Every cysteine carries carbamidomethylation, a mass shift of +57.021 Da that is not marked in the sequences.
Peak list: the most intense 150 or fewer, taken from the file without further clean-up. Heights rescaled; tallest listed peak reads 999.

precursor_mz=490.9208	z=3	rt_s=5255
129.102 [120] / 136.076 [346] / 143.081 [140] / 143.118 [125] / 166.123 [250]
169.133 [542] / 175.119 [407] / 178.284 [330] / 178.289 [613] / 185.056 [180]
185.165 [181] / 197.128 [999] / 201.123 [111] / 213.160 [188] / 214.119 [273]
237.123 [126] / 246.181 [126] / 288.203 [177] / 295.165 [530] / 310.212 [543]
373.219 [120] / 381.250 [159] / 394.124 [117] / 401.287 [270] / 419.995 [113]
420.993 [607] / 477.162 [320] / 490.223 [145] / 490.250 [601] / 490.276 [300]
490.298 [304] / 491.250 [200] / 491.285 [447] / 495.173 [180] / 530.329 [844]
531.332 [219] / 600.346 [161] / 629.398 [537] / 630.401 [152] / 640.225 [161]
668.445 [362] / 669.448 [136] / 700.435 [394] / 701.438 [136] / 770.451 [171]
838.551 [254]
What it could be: {"DDYTYLAVEIIR": "confident, 99%"}
Formula: C67H103N15O22 | Calculated mass: 1469.7402 Da | Error: +0.2 ppm | Explained intensity: 31% | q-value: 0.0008 | From protein: Polyphosphate kinase (ppk, P0A7B2) | Position in protein: 152-163 | Species: Escherichia coli | Measured neutral mass: 1469.741 Da
Annotated peaks: immonium Y 136.076, y1 175.119, y2 288.203, b3 394.124, y3 401.287, b4-H2O 477.162, b4 495.173, y4 530.329, y4 13C 531.332, y5 629.398, y5 13C 630.401, b5-H2O 640.225, y6 700.435, y6 13C 701.438

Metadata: Sample organism: Escherichia coli. Anti-FLAG pulldown with TEV elution; sulfo-SDA crosslinking (50-1000 µM) with UV stimulation at 365 nm; LysC/trypsin digestion; Superdex peptide SEC fractionation; nanoLC on 50 cm EASY-Spray C18; Orbitrap Fusion Lumos DDA with HCD; xiSEARCH. Sample details: run type: fraction series; strain: K12; material: affinity pull-down eluate from cell lysate; genotype: SPA-tagged nusG; treatment: anti-FLAG pull-down, bait NusG; extract: sulfo-SDA crosslinked tryptic peptides, peptide size exclusion fraction; fraction: SEC fraction 10. The protease here was trypsin. Acquired on Orbitrap Fusion Lumos.